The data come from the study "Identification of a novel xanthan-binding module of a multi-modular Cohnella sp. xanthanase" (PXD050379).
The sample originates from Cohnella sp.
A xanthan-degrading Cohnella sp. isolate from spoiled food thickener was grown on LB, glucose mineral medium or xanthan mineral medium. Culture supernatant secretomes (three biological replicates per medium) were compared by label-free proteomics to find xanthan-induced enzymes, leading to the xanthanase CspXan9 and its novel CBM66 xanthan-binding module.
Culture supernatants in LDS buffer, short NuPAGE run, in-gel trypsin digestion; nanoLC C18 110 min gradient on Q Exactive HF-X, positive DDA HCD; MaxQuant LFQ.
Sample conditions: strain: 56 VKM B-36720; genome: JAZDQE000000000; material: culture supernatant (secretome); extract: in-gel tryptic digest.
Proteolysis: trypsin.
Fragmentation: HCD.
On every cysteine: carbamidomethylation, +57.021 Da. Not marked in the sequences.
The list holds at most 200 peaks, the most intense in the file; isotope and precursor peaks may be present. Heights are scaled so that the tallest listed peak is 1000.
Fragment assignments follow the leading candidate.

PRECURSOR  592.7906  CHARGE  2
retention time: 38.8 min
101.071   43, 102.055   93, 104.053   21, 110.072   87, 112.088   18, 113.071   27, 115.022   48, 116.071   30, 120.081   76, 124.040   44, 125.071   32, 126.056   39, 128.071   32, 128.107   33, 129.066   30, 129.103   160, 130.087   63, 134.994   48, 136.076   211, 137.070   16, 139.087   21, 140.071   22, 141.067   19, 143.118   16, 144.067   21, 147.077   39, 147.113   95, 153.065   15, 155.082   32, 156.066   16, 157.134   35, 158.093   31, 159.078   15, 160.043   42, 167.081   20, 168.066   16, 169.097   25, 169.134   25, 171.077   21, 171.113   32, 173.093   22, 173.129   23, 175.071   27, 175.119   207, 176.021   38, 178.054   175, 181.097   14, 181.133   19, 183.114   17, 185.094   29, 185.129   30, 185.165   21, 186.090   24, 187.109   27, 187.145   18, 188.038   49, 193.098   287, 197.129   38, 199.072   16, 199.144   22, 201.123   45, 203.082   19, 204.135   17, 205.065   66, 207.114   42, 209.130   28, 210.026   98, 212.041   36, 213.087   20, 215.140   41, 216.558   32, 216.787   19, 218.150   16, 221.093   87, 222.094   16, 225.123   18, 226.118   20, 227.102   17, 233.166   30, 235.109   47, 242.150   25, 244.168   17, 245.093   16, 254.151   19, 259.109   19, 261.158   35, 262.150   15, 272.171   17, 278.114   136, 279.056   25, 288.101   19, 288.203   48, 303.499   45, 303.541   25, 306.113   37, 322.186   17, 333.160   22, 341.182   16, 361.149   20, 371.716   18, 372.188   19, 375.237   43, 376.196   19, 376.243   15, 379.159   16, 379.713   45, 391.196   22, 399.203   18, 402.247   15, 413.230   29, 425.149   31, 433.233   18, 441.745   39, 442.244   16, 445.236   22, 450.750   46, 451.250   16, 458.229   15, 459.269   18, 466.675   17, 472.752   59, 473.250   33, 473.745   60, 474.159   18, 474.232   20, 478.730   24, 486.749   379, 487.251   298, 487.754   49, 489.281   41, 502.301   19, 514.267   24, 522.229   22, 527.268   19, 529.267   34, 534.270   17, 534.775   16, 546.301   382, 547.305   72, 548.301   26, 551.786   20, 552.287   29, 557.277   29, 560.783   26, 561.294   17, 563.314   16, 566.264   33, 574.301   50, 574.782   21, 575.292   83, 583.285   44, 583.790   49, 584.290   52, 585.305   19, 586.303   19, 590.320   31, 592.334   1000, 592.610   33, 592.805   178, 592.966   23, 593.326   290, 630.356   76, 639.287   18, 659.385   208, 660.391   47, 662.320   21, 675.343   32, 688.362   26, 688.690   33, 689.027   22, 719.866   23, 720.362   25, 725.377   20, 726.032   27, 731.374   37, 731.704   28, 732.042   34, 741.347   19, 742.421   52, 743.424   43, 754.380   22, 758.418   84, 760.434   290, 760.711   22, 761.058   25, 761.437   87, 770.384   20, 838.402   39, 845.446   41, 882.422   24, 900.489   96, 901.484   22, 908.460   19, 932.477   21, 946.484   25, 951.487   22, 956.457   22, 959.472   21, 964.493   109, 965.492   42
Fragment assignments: [(546.301, "y5"), (760.434, "y7"), (193.098, "a2"), (136.076, "imm(Y)"), (659.385, "y6"), (175.119, "y1"), (278.114, "b3"), (964.493, "y9"), (900.489, "y9-CH4SO"), (221.093, "b2"), (761.437, "y7 iso1"), (547.305, "y5 iso1"), (473.745, "y9-H2O^2+"), (742.421, "y7-H2O"), (584.290, "precursor-H2O^2+ iso1"), (583.790, "precursor-H2O^2+"), (288.203, "y2"), (660.391, "y6 iso1"), (743.424, "y7-H2O iso1"), (375.237, "y3"), (965.492, "y9 iso1"), (489.281, "y4"), (306.113, "GM[+15.9949]T internal"), (425.149, "b4"), (158.093, "y1-NH3"), (946.484, "y9-H2O"), (445.236, "y8-H2O^2+"), (104.053, "imm(M)"), (474.232, "y9-NH3^2+"), (361.149, "b4-CH4SO"), (288.101, "GM[+15.9949]T-H2O internal"), (203.082, "b2-H2O"), (372.188, "LGNS internal"), (371.716, "y7-H2O^2+"), (639.287, "b6"), (112.088, "imm(R-NH3)"), (222.094, "b2 iso1"), (376.243, "y3 iso1")]
ID: GYGM[+15.9949]TLGNSLR
Match confidence: 0.99
Not ruled out: nothing close
Modifications: oxidation on M4
Chemical formula: C49H81N15O17S
Calculated mass: 1183.5656 Da
Precursor error: +0.9 ppm
Explained intensity: 30%
Bonds covered: 9 of 10
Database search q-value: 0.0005